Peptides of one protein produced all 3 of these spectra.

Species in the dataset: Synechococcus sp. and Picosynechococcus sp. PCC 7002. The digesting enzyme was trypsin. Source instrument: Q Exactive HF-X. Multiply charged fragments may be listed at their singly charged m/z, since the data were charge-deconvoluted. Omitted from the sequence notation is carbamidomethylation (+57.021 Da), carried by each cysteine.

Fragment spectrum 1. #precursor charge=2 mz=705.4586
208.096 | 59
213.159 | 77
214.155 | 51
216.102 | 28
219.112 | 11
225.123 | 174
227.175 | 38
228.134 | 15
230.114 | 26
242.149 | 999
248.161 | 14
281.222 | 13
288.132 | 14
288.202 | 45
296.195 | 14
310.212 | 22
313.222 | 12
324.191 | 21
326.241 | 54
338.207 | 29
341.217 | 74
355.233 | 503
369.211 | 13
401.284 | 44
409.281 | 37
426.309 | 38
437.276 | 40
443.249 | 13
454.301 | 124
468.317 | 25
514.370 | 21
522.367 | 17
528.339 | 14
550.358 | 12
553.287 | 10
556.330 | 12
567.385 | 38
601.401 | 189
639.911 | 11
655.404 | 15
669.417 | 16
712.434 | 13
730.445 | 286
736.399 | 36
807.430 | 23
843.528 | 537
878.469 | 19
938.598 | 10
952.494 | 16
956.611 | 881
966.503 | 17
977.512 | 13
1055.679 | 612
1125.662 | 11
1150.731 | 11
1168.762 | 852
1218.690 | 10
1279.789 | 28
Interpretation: LQLVILESLILR
Estimated confidence: 99%
Peak annotations:
y2 288.202
y3 401.284
y4 514.370
y5 601.401
y6 730.445
y7 843.528
y8 956.611
y9 1055.679
y9(2+) 528.339
y10 1168.762
b2 242.149
b3 355.233
b4 454.301
b5 567.385
y6-18 712.434
y8-18 938.598
y11-17 1279.789
y11-18(2+) 639.911
b2-17 225.123
b3-17 338.207
b4-17 437.276
b5-17 550.358
a2 214.155
a4 426.309
internal LV 213.159
internal IL 227.175
internal LVI 326.241
internal QLV 341.217
internal ILES 443.249

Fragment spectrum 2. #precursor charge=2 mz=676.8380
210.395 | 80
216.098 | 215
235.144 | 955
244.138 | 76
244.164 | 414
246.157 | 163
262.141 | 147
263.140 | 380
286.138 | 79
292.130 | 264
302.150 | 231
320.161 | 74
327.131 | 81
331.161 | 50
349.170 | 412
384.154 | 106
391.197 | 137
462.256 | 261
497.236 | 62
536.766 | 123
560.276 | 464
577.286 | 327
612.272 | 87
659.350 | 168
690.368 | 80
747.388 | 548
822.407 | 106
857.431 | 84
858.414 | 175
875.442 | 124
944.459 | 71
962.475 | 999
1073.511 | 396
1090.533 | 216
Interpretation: VYQSQGIDISDK
Estimated confidence: 99%
Peak annotations:
y2 262.141
y3 349.170
y4 462.256
y5 577.286
y6 690.368
y7 747.388
y8 875.442
y9 962.475
y10 1090.533
b2 263.140
b3 391.197
y3-18 331.161
y8-18 857.431
y8-17 858.414
y9-18 944.459
y10-18(2+) 536.766
b10-18 1073.511
a2 235.144
internal QS 216.098
internal GID 286.138
internal YQ 292.130

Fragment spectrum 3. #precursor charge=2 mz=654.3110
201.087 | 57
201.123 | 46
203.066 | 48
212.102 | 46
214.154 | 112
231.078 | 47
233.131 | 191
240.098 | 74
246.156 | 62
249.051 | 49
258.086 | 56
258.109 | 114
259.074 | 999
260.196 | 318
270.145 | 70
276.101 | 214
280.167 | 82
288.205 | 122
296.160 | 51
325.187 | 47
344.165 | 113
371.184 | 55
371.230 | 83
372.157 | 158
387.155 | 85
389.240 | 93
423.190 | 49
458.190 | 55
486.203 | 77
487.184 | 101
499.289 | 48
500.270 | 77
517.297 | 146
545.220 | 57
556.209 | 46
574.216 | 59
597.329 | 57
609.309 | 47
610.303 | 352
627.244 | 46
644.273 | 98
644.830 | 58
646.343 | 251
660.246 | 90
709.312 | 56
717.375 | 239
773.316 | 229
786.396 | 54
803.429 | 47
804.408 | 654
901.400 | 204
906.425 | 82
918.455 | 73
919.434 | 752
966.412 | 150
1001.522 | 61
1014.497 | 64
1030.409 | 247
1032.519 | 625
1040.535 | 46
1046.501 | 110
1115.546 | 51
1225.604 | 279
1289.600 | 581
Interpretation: QM[+15.9949]LDSAEQEIK
Estimated confidence: 99%
Peak annotations:
y2 260.196
y3 389.240
y4 517.297
y5 646.343
y6 717.375
y7 804.408
y8 919.434
y9 1032.519
b2 276.101
y3-18 371.230
y4-18 499.289
y4-17 500.270
y7-18 786.396
b2-64 212.102
b2-17 259.074
b3-64 325.187
b3-17 372.157
b4-18 486.203
b4-17 487.184
b5-17 574.216
b6-18 644.273
b7-18 773.316
b9-18 1030.409
internal AE 201.087
internal DS 203.066
internal EQ-18 240.098
internal EQ 258.109
internal AEQE 458.190

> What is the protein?
DNA-directed RNA polymerase subunit beta' (rpoC2, B1XHW1, Picosynechococcus sp.).

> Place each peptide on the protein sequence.
QMLDSAEQEIK (70-80), LQLVILESLILR (826-837), VYQSQGIDISDK (1108-1119).

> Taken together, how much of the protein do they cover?
Sequence coverage is 3% (35 of 1331 residues).